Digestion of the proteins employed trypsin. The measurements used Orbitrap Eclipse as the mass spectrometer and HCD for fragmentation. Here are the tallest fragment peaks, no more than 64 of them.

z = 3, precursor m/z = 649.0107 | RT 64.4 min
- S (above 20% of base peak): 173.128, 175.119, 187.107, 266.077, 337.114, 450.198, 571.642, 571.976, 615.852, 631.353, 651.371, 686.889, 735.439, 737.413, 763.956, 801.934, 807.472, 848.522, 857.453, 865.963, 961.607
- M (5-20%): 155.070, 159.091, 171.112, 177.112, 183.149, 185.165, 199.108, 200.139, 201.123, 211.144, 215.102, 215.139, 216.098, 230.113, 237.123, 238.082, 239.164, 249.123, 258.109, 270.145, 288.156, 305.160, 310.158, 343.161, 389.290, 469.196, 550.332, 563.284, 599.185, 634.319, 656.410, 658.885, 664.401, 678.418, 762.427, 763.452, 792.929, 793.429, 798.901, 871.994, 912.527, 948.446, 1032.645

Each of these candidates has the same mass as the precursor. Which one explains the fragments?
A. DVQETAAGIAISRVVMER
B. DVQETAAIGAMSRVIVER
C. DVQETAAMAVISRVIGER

(C)
Count of matched b and y ions: 9 for A, 9 for B and 11 for C.

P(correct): 99%
Marked peaks: [(171.112, "internal AV"), (173.128, "internal IS-CO"), (175.119, "y1"), (187.107, "a2"), (201.123, "internal IS"), (215.102, "b2"), (230.113, "internal QE-CO"), (258.109, "internal QE"), (343.161, "b3"), (550.332, "y10++"), (615.852, "y11++"), (651.371, "y12++"), (686.889, "y13++"), (737.413, "y14++"), (792.929, "b15++"), (793.429, "y15-NH3++"), (801.934, "y15++"), (857.453, "y16-NH3++"), (865.963, "y16++"), (912.527, "y8-NH3")]